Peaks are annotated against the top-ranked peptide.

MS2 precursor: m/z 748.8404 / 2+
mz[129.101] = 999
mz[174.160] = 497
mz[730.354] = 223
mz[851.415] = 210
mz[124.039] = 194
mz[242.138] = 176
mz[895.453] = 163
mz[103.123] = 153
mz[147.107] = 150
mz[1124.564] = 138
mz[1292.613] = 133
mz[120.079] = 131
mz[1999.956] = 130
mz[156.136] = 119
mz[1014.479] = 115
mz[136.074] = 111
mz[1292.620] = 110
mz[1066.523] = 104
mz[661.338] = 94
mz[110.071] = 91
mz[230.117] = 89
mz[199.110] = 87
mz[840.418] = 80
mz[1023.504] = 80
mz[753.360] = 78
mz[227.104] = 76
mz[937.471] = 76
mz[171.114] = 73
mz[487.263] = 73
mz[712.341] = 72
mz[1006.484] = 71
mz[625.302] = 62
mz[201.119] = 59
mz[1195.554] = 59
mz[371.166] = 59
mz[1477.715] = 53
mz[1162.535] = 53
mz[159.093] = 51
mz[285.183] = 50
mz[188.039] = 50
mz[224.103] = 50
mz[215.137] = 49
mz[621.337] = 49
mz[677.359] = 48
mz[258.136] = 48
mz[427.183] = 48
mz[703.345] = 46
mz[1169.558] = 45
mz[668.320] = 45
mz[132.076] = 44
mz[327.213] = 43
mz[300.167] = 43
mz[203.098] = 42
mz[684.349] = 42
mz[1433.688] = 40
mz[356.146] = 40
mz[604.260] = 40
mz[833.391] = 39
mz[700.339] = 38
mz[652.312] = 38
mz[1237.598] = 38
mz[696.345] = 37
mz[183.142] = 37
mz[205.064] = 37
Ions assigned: y4 = 625.302 | y5 = 753.360 | y7 = 937.471 | y8 = 1066.523 | y9 = 1195.554 | y10 = 1292.613 | b2 = 205.064 | y1-H2O = 129.101 | imm(Y) = 136.074 | imm(W) = 159.093
Putative IDs: {"GM(+15.99)PEEAIQWYEK": 0.85}
Mods: oxidation on M2
Molecular formula: C67H97N15O22S
Mass error: +0.6 ppm
Matched intensity: 27%
Neutral mass: 1495.666 Da
Peptide ends: one end was not made by the enzyme
Order not shown by the fragments: G1-M2, A6-I7, W9-K12

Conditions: enzyme=trypsin.